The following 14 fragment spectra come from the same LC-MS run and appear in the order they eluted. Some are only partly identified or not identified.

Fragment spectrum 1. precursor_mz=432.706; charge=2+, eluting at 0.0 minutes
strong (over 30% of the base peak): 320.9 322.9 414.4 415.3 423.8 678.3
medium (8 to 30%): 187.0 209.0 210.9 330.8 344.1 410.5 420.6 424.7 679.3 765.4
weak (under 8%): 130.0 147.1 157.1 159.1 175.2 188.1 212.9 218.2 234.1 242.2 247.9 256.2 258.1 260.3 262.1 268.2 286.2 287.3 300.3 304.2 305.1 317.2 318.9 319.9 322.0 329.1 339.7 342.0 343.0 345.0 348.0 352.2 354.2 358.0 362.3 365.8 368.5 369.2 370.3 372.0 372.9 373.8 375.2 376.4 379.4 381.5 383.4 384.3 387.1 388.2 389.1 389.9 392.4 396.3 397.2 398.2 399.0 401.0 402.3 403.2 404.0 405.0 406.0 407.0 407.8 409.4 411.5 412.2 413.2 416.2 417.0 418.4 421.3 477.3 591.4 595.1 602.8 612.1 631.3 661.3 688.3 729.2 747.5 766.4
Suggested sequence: VSSNNESK
Probability correct: 75%
Precursor neutral mass: 863.397 Da
Assigned peaks: 147.1: y1, 234.1: y2, 678.3: y6, 765.4: y7, 187.0: b2, 388.2: b4, 631.3: b6, 330.8: y6-18^2, 159.1: a2, 423.8: prec-18^2, 679.3: y6 M+1, 766.4: y7 M+1

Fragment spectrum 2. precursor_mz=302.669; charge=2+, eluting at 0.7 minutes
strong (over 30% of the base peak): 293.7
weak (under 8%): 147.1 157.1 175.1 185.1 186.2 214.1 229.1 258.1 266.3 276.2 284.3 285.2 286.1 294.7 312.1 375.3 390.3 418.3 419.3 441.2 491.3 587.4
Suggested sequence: unknown
Precursor neutral mass: 603.323 Da

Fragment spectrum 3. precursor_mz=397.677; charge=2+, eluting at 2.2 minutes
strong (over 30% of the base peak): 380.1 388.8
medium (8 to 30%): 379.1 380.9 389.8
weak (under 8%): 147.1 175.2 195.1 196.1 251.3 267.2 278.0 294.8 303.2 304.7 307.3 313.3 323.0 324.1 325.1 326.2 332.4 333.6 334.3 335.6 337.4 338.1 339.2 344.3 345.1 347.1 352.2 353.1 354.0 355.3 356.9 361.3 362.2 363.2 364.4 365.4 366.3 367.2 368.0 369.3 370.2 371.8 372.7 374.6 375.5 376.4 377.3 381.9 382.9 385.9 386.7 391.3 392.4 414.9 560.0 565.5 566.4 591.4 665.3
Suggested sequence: no reliable match
Precursor neutral mass: 793.339 Da

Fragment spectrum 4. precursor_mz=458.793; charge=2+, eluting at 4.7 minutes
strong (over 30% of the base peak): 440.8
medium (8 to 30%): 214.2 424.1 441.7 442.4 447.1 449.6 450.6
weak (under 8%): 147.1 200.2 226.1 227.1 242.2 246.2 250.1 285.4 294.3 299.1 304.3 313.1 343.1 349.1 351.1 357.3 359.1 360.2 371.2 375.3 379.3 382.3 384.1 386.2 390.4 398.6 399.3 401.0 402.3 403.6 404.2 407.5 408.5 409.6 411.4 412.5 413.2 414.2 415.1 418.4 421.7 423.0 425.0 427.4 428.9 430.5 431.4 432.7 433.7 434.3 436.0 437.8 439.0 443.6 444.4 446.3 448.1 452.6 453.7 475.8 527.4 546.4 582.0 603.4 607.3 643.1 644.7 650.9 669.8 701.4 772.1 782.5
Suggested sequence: not identified
Precursor neutral mass: 915.571 Da

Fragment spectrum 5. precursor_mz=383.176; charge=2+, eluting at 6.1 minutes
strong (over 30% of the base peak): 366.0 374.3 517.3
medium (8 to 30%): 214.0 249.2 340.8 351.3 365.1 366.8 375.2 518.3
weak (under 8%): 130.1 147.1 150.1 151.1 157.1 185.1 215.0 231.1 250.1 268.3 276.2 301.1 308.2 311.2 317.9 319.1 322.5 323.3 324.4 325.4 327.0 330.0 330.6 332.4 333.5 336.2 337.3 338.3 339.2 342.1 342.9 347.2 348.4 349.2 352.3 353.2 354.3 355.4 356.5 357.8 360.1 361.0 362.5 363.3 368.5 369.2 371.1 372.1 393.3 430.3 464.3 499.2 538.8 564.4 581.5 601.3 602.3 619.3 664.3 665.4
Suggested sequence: TM(ox)SGPEK
Probability correct: 95%
Explained intensity: 46%; Backbone bonds with an ion: 4 of 6; Precursor neutral mass: 764.337 Da; Residues the ladder does not order: G4-E6
Assigned peaks: 147.1: y1, 430.3: y4, 517.3: y5, 664.3: y6, 249.2: b2, 336.2: b3, 619.3: b6, 231.1: b2-18, 601.3: b6-18, 374.3: prec-18^2, 518.3: y5 M+1, 602.3: b6-18 M+1, 665.4: y6 M+1

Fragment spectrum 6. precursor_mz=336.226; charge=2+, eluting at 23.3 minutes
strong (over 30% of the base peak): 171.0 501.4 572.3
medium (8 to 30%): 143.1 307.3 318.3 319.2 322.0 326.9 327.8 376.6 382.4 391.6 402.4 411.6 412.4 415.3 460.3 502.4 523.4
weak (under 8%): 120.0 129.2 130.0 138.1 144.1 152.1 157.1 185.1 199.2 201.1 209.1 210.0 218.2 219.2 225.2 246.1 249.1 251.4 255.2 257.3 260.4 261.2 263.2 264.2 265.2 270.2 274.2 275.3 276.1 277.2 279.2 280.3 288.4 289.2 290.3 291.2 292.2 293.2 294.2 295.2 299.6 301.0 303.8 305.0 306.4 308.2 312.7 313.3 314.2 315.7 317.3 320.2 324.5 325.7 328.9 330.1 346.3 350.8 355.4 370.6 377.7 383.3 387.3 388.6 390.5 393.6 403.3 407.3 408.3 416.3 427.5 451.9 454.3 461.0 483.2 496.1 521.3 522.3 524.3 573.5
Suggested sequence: VAVLAAK
Probability correct: 60%
Precursor neutral mass: 670.437 Da
Assigned peaks: 218.2: y2, 289.2: y3, 402.4: y4, 501.4: y5, 572.3: y6, 171.0: b2, 270.2: b3, 143.1: a2, 403.3: y4 M+1, 502.4: y5 M+1, 573.5: y6 M+1

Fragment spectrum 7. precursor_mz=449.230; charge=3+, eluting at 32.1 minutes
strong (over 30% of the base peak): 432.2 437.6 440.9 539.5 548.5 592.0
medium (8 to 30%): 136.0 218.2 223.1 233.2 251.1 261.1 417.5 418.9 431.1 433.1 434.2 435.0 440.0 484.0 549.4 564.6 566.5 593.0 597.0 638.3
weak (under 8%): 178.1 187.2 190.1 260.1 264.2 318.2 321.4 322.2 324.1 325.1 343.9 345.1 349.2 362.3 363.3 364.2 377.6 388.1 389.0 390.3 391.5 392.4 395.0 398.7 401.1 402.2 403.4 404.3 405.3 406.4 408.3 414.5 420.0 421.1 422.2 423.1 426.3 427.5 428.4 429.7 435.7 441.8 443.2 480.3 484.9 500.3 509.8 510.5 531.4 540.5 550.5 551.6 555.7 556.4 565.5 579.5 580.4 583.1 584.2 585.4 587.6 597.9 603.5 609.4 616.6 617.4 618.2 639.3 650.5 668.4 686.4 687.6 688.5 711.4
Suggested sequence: YSEGLHQAIEAK
Probability correct: 75%
Precursor neutral mass: 1344.668 Da
Assigned peaks: 218.2: y2, 531.4: y5, 484.0: y9^2, 548.5: y10^2, 592.0: y11^2, 251.1: b2, 539.5: y10-18^2, 233.2: b2-18, 223.1: a2, 136.0: immonium Y

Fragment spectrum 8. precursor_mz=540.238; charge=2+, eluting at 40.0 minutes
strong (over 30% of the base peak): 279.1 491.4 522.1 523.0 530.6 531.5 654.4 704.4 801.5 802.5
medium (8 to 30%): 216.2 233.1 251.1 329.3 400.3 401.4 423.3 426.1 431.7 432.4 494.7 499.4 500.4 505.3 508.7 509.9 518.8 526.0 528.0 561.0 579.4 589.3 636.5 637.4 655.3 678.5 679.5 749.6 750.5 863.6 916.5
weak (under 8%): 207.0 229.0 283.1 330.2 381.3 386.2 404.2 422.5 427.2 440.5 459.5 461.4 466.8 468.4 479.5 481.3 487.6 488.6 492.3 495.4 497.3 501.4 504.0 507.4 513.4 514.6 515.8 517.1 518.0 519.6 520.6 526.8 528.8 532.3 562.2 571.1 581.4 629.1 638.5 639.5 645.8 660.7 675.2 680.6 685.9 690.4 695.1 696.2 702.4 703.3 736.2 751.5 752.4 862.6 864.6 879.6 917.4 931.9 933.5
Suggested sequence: YDFYSEQK
Probability correct: 90%
Explained intensity: 33%; Backbone bonds with an ion: 6 of 7; Precursor neutral mass: 1078.461 Da; Residues the ladder does not order: E6-Q7
Assigned peaks: 404.2: y3, 491.4: y4, 654.4: y5, 801.5: y6, 916.5: y7, 279.1: b2, 589.3: b4, 933.5: b7, 531.5: prec-18^2, 492.3: y4 M+1, 655.3: y5 M+1, 802.5: y6 M+1, 917.4: y7 M+1

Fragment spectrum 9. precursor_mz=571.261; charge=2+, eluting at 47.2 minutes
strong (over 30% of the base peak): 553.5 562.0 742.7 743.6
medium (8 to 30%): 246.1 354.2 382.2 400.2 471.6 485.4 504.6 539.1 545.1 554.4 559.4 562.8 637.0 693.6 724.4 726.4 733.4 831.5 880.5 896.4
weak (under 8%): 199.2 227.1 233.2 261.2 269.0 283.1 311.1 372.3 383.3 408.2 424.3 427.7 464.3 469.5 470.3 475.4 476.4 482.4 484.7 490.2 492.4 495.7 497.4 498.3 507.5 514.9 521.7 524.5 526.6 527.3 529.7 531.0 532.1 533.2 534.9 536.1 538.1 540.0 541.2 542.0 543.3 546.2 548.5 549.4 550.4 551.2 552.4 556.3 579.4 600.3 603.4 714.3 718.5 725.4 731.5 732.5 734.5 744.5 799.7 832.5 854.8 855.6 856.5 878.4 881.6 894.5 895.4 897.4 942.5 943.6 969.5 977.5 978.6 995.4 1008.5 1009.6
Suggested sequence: unassigned
Precursor neutral mass: 1140.507 Da

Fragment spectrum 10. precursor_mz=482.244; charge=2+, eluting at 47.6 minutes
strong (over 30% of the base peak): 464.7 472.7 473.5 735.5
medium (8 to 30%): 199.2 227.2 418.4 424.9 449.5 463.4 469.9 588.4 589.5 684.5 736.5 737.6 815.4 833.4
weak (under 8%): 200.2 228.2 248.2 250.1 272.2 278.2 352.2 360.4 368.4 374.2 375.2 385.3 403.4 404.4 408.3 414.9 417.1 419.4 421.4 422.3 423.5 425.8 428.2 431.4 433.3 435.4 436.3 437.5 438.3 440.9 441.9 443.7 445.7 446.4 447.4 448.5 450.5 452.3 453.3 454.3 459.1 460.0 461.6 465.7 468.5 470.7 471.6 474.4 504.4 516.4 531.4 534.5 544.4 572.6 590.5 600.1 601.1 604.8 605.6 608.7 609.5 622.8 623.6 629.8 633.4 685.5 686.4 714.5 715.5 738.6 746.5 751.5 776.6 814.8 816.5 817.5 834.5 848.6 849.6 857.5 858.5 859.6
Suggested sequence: no peptide assigned
Precursor neutral mass: 962.473 Da

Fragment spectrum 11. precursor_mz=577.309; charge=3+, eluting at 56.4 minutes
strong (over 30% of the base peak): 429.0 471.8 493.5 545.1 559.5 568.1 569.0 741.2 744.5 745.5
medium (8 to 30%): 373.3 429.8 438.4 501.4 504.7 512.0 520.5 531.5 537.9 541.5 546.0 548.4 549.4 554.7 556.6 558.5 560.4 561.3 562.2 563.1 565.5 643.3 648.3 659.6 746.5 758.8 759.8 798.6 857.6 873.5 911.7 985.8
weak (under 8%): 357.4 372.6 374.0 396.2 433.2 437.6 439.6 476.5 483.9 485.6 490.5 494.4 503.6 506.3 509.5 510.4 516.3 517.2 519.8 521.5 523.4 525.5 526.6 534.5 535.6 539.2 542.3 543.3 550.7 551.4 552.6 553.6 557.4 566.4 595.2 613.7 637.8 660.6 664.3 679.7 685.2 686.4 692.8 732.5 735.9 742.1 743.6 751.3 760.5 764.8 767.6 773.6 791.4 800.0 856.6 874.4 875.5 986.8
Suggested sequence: RYDLPVIQPVDETGK
Probability correct: 70%
Precursor neutral mass: 1728.905 Da
Assigned peaks: 549.4: y5, 745.5: y7, 373.3: y7^2, 873.5: y8, 548.4: b4, 744.5: b6, 857.6: b7, 985.8: b8, 493.5: b8^2, 531.5: b4-17 or y5-18, 648.3: y6 or y12^2, 746.5: y7 M+1, 874.4: y8 M+1, 986.8: b8 M+1

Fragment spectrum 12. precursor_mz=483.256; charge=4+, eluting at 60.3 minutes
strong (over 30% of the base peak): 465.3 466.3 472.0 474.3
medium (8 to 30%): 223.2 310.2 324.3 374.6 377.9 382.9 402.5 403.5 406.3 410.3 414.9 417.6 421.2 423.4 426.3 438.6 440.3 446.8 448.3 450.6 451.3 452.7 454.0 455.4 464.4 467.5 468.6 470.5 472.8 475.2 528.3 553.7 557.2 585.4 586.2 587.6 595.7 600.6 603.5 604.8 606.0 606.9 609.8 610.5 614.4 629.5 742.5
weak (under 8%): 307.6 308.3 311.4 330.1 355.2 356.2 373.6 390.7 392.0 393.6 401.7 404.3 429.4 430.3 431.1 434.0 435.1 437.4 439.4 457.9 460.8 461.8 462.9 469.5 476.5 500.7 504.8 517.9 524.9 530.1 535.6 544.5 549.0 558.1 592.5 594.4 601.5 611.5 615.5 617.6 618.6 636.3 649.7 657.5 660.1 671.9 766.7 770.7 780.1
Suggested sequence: unidentified
Precursor neutral mass: 1928.995 Da

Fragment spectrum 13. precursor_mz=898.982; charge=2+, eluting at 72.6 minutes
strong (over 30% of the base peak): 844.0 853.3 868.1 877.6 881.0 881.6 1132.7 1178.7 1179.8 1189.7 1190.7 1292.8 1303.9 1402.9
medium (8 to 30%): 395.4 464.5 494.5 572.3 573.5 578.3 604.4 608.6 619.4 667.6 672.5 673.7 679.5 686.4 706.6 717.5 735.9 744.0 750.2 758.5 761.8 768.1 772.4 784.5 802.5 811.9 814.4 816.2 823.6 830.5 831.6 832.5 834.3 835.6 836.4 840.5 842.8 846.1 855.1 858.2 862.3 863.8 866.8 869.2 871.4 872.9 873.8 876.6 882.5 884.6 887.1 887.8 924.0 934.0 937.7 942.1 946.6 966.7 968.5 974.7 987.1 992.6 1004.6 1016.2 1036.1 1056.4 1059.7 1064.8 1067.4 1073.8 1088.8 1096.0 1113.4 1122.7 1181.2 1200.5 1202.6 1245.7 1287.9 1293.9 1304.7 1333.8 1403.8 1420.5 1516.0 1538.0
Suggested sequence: APIIVNGWNDLSADAIK
Probability correct: 95%
Explained intensity: 25%; Backbone bonds with an ion: 11 of 16; Precursor neutral mass: 1795.949 Da; Residues the ladder does not order: P2-I3, S12-A15, I16-K17
Assigned peaks: 604.4: y6, 717.5: y7, 832.5: y8, 946.6: y9, 1132.7: y10, 1189.7: y11, 1303.9: y12, 1402.9: y13, 1516.0: y14, 758.5: y14^2, 863.8: y16^2, 395.4: b4, 494.5: b5, 608.6: b6, 1538.0: b15, 1333.8: b13-18, 1190.7: y11 M+1, 1403.8: y13 M+1

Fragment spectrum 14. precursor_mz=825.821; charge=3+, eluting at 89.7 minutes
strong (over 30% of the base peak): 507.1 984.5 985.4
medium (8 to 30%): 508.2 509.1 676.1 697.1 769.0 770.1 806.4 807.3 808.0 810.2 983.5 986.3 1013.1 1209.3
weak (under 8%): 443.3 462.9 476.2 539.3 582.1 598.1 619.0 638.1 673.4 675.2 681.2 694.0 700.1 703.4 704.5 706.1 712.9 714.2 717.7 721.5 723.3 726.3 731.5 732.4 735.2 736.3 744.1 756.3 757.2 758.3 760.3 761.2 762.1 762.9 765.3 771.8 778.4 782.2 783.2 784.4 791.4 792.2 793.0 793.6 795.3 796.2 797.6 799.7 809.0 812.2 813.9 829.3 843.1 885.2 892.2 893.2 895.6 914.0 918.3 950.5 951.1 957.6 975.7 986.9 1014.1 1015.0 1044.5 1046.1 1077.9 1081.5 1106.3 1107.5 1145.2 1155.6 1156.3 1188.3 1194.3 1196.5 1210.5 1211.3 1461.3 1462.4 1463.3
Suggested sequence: unidentified
Precursor neutral mass: 2474.441 Da

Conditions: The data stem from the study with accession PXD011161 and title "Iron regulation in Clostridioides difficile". The origin of the sample is Clostridioides difficile 050-P50-2011. The study examines how Clostridioides difficile adapts to iron limitation and what role the ferric uptake regulator Fur plays, using transcriptomics, proteomics and metabolomics. Wild type and a fur mutant were grown in minimal medium with low (0.2 µM) or high (15 µM) iron and harvested in exponential phase. Conditions of this sample: material: cells (cytoplasmic proteome); genotype: wild type; treatment: high iron; dose: 15 µM iron; time: exponential growth phase; medium: Clostridium difficile minimal medium (CDMM). The protease here was trypsin. These are CID spectra acquired on LTQ Orbitrap Elite. Expect fragment mass errors of up to 0.5 m/z.